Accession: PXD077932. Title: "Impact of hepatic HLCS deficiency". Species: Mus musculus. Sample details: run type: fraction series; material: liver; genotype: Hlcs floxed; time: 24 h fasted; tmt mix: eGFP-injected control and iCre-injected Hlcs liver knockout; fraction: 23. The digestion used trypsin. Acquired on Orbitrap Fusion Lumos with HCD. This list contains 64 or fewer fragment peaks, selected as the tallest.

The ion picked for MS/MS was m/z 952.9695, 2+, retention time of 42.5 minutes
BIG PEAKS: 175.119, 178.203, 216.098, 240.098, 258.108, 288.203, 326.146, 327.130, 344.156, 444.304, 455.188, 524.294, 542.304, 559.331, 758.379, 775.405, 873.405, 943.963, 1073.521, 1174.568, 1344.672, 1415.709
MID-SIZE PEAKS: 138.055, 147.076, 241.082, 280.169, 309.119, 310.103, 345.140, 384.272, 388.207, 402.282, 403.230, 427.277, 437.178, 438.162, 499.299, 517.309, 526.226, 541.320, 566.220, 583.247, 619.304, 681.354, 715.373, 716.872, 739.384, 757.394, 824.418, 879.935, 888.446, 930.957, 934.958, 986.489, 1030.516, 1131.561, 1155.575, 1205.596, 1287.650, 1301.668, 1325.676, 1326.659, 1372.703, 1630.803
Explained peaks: 175.119: y1 | 216.098: internal QS | 240.098: b2-H2O | 241.082: b2-NH3 | 258.108: b2 | 288.203: y2 | 326.146: internal QSQ-H2O | 327.130: b3-H2O | 344.156: internal QSQ | 345.140: b3 | 427.277: y3-NH3 | 444.304: y3 | 455.188: b4-H2O | 526.226: b5-H2O | 541.320: y4-H2O | 542.304: y4-NH3 | 559.331: y4 | 583.247: b6-H2O | 681.354: y12^2+ | 716.872: y13^2+ | 757.394: y6-H2O | 758.379: y6-NH3 | 775.405: y6 | 824.418: y15^2+ | 873.405: y7-NH3 | 879.935: y16-NH3^2+ | 888.446: y16^2+ | 943.963: p-H2O^2+ | 986.489: y8-NH3 | 1073.521: y9-NH3 | 1174.568: y10-NH3 | 1287.650: y11-NH3 | 1344.672: y12-NH3 | 1415.709: y13-NH3 | 1630.803: y15-NH3
Leading candidate: EQSQAGLTSLDTDDRLR
How sure: firm
Modifications: none | Formula: C76H129N25O32 | Monoisotopic mass: 1903.9235 Da | Intensity explained: 72% | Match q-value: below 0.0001 | From protein: 2-oxo-4-hydroxy-4-carboxy-5-ureidoimidazoline decarboxylase (Urad, Q283N4) | Position in protein: 87-103 | Organism: Mus musculus | Measured neutral mass: 1903.924 Da | Order taken from the database: G6-D11, T12-D13